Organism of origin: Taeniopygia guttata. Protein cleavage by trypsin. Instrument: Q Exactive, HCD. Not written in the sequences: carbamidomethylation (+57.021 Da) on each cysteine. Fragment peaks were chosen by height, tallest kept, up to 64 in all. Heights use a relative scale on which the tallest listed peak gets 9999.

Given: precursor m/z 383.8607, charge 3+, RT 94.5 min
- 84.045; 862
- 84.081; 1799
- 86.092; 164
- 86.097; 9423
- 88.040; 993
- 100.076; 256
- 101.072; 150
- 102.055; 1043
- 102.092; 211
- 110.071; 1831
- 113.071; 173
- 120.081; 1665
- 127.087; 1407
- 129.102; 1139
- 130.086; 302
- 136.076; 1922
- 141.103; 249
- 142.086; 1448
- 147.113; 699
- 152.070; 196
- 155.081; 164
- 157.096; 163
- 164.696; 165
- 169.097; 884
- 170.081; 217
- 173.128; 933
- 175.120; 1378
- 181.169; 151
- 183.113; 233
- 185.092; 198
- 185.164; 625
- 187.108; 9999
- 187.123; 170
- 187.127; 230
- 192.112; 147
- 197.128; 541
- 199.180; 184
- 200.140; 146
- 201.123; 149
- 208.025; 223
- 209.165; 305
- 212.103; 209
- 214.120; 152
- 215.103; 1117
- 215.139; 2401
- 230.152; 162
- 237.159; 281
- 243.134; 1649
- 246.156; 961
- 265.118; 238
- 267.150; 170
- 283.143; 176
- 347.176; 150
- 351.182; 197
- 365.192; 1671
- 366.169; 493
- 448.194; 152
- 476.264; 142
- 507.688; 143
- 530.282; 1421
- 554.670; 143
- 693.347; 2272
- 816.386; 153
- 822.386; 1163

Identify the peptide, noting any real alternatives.
DVLEYFHAR
Estimated confidence: near certain, 99%

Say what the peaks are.
84.045 [immonium E-H2O], 86.097 [immonium L/I], 88.040 [a1], 102.055 [immonium E], 110.071 [immonium H], 120.081 [immonium F], 136.076 [immonium Y], 175.120 [y1], 187.108 [a2], 192.112 [y3 2+], 215.103 [b2], 215.139 [internal-LE-CO], 243.134 [internal-LE], 246.156 [y2], 347.176 [y5 2+], 448.194 [internal-YFH], 530.282 [y4], 693.347 [y5], 822.386 [y6]

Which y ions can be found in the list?
y1, y2, y3, y4, y5 and y6.

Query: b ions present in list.
b2.